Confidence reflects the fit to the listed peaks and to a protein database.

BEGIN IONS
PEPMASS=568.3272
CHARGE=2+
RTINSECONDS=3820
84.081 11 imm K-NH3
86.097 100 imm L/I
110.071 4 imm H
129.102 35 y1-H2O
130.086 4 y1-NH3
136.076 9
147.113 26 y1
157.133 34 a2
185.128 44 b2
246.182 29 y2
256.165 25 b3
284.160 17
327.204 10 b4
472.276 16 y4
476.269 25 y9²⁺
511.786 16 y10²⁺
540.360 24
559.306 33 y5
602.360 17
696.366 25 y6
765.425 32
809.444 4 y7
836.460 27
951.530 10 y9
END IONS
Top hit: LAAALHSPEVK (0.99)
Molecular formula: C51H86N14O15; Mass error: +0.1 ppm; Explained intensity: 78%; Bond coverage: 9 of 10; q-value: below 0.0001; Taxon: Pseudomonas putida

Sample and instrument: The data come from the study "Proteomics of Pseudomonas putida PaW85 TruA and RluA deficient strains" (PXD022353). Sample from Pseudomonas putida KT2440. Experimental condition: strain: PaW85 (KT2440 isogenic); material: whole cells; genotype: truA deletion; medium: M9 glucose + casamino acids; time: mid-log phase. Peptides were generated by digestion with trypsin. Recorded on LTQ Orbitrap XL.